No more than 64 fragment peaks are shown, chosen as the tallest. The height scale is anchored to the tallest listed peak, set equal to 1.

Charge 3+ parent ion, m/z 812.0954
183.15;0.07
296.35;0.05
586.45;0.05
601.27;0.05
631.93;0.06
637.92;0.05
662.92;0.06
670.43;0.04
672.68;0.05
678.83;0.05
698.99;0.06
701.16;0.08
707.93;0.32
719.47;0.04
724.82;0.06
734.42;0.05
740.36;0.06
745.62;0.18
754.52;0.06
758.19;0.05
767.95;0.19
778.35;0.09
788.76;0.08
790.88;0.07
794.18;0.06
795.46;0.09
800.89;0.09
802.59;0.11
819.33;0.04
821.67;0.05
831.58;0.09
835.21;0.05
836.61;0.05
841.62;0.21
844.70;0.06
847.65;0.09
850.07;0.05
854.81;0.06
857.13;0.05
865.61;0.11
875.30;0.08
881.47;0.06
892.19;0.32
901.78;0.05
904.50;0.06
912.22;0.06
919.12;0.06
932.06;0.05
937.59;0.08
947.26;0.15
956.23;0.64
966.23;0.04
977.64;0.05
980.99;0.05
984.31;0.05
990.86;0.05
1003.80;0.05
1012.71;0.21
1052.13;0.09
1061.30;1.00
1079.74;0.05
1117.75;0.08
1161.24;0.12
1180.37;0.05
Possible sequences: {"ISLPIQTFSAINFRETSPEQR": "very high"}
PTMs: none
Molecular formula: C108H172N30O34
Calculated mass: 2433.2652 Da
Explained intensity: 54%
Bonds covered: 9 of 20
Protein's organism: Pogona vitticeps
Order not shown by the fragments: S9-I11, N12-R21
Ions assigned: 767.95 = y13^2+ | 841.62 = y14^2+ | 892.19 = y15^2+ | 956.23 = y16^2+ | 1012.71 = y17^2+ | 1061.30 = y18^2+ | 1117.75 = y19^2+ | 745.62 = y19^3+ | 1161.24 = y20^2+ | 586.45 = b11^2+ | 947.26 = y16-H2O^2+ | 1052.13 = y18-H2O^2+ | 183.15 = b2-H2O | 707.93 = y18^3+ or b13-H2O^2+

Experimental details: The sample originates from Pogona vitticeps. The study profiles transcriptome and proteome changes across the hibernation season in a reptile, the central bearded dragon. Brain, heart and skeletal muscle were taken from three male animals per time point; proteomics compared late hibernation with 2 months post-arousal using label-free quantification. Digestion protease: trypsin. Recorded on Orbitrap Fusion Lumos. The fragment scans are low resolution (about ±0.5 m/z).